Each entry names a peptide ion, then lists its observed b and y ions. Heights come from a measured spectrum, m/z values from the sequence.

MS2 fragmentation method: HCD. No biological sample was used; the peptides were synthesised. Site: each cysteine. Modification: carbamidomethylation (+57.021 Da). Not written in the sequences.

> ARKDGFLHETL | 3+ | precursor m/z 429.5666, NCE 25
132.102, 34 <y1>
233.150, 27 <y2>
236.137, 6 <b4++>
264.648, 2 <b5++>
338.182, 4 <b6++>
356.240, 2 <b3>
380.205, 20 <y6++>
394.724, 3 <b7++>
463.254, 66 <b8++>
471.267, 3 <b4>
499.251, 4 <y4>
527.775, 100 <b9++>
530.277, 16 <y9++>
578.299, 97 <b10++>
612.335, 7 <y5>
675.357, 2 <b6>
759.404, 2 <y6>
788.441, 4 <b7>
816.425, 2 <y7>

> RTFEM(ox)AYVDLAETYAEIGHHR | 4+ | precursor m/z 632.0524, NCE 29
175.119, 26 <y1>
312.178, 9 <y2>
341.155, 42 <b5++>
376.673, 18 <b6++>
405.224, 11 <b3>
410.215, 5 <y7++>
449.237, 6 <y3>
458.205, 7 <b7++>
491.746, 5 <y8++>
506.258, 34 <y4>
507.739, 6 <b8++>
534.267, 21 <b4>
542.270, 13 <y9++>
565.253, 6 <b9++>
606.791, 34 <y10++>
619.342, 17 <y5>
642.310, 57 <y11++>
681.302, 24 <b5>
698.852, 25 <y12++>
748.385, 25 <y6>
752.340, 100 <b6>
756.365, 79 <y13++>
805.900, 72 <y14++>
819.422, 40 <y7>
887.431, 18 <y15++>
915.403, 41 <b7>
982.485, 20 <y8>
1083.533, 16 <y9>
1129.498, 21 <b9>
1212.576, 6 <y10>
1283.613, 7 <y11>

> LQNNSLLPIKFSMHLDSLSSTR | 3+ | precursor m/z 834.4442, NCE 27
175.119, 9 <y1>
242.150, 63 <b2>
356.193, 10 <b3>
470.236, 9 <b4>
508.262, 14 <y9++>
650.347, 10 <y6>
670.352, 8 <b6>
754.880, 17 <y13++>
765.374, 15 <y7>
783.436, 10 <b7>
812.437, 19 <b14++>
859.948, 100 <y15++>
878.458, 16 <y8>
916.490, 42 <y16++>
973.032, 23 <y17++>
1016.548, 33 <y18++>
1073.570, 30 <y19++>
1130.591, 77 <y20++>